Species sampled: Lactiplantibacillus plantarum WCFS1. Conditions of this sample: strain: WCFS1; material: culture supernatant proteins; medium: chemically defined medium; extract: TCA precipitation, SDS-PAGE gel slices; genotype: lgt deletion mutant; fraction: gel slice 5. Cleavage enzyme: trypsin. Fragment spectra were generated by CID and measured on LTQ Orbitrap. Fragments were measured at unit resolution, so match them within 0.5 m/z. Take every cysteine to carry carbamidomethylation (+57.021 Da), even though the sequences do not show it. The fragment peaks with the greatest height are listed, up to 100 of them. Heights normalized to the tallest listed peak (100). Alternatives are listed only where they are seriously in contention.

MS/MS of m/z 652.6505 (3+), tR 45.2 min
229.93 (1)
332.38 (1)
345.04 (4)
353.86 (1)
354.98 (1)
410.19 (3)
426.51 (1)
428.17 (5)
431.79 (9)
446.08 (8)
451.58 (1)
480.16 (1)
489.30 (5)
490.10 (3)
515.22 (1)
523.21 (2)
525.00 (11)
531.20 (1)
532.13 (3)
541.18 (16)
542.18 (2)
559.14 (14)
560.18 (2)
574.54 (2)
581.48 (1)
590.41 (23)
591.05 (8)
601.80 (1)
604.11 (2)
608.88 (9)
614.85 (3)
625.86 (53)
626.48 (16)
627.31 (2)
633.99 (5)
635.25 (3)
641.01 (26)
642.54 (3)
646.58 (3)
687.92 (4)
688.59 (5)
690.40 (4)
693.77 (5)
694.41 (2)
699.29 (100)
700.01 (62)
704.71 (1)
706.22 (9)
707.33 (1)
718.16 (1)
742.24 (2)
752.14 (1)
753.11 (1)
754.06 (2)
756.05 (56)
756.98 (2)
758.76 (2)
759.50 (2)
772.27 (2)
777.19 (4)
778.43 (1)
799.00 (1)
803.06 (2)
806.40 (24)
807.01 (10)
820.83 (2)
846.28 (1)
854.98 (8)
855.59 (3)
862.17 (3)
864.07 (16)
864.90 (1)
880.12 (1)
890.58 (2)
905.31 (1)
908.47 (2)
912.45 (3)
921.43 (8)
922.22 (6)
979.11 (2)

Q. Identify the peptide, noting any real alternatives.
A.
1) GGDDTLFAMADGVVRFER (confidence 99%)

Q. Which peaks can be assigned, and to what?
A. 345.04 = b4+ | 431.79 = y7++ | 446.08 = b5+ | 525.00 = y9++ | 541.18 = b6-H2O+ | 542.18 = b6-H2O+ M+1 | 559.14 = b6+ | 560.18 = b6+ M+1 | 590.41 = y10++ | 625.86 = y11++ or b13++ | 699.29 = y12++ | 706.22 = b7+ or y5+ | 756.05 = y13++ | 777.19 = b8+ | 806.40 = y14++ | 864.07 = y15++ | 908.47 = b9+ | 921.43 = y16++

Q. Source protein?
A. Large ribosomal subunit protein bL27 (rpmA, Q88WN3), residues 61 to 78.

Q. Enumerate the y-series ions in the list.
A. y7, y9, y10, y12, y13, y14, y15 and y16.